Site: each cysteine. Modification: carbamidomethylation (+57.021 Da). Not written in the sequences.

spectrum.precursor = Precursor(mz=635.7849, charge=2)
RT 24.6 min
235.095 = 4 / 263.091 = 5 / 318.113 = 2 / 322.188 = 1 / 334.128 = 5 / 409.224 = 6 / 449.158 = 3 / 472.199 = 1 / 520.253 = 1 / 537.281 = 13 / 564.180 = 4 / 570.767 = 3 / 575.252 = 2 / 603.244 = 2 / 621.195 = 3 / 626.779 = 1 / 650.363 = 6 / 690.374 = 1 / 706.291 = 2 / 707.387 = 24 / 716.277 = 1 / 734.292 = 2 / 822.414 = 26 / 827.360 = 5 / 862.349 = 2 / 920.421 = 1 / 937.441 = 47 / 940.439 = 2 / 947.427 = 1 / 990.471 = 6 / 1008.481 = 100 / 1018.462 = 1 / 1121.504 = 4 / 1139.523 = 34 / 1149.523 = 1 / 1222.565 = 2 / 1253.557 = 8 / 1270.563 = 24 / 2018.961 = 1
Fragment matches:
y2 +FR	322.188
y3 +S	409.224
y4 +Q	537.281
y5 +L	650.363
y6 +G	707.387
y7 +D	822.414
y8 +D	937.441
y9 +A	1008.481
y10 +M	1139.523
b2 +MM	263.091
b3 +A	334.128
b4 +D	449.158
b5 +D	564.180
b6 +G	621.195
b7 +L	734.292
b8 +Q	862.349
y4-NH3	520.253
y6-NH3	690.374
y8-NH3	920.421
y9-H2O	990.471
y10-H2O	1121.504
b7-H2O	716.277
a2	235.095
a7	706.291
precursor-H2O^2	626.779
precursor	1270.563
int. MAD	318.113
Peptide call: MMADDGLQSFR
Estimated confidence: 0.99
Mods: none; Molecular formula: C52H83N15O18S2; Monoisotopic mass: 1269.5482 Da; Cleavages seen: 9 of 10; Protein: Beta-glucosidase (L917_09274, W2L4R6); Location: 114-124; Precursor neutral mass: 1269.555 Da

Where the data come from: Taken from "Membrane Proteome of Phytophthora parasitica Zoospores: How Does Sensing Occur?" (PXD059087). Biological source: Phytophthora nicotianae. The sample: material: zoospore flagella membrane fraction; time: zoospore stage; medium: V8 liquid medium, then 2% water agar for 7 days, zoospores released in water; extract: membrane-enriched (Mem-PER), SDS-PAGE gel band in-gel tryptic digest. The peptides result from digestion with trypsin. The mass spectrometer was timsTOF Pro.